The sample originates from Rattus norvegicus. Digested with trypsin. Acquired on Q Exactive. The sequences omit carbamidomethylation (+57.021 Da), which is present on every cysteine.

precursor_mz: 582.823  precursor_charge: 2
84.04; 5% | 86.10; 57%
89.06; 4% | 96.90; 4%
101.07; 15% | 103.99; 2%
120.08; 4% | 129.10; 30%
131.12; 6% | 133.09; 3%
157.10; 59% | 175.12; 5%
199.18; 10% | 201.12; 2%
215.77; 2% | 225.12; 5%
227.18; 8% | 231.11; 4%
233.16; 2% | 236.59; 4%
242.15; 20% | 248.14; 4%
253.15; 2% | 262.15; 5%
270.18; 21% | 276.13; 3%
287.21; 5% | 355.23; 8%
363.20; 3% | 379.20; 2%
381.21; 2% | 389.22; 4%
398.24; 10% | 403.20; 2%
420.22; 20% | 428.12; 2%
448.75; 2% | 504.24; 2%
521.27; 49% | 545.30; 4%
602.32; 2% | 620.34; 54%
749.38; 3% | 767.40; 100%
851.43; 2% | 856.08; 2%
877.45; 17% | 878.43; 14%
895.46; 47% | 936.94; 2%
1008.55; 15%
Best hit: [Carbamyl]-LLQFVTGTSR
Confidence: moderate, 80%
Identified fragments: 84.04 is imm(Q-NH3), 86.10 is imm(L/I), 101.07 is imm(Q), 120.08 is imm(F), 129.10 is a1, 157.10 is b1, 175.12 is y1, 201.12 is internal VT, 242.15 is internal LQ, 248.14 is internal QF-CO, 262.15 is y2, 270.18 is b2, 276.13 is internal QF, 363.20 is y3, 381.21 is b3-NH3, 389.22 is internal LQF, 398.24 is b3, 403.20 is y4-NH3, 420.22 is y4, 504.24 is y5-NH3, 521.27 is y5, 545.30 is b4, 602.32 is y6-H2O, 620.34 is y6, 749.38 is y7-H2O, 767.40 is y7, 877.45 is y8-H2O, 878.43 is y8-NH3, 895.46 is y8, 1008.55 is y9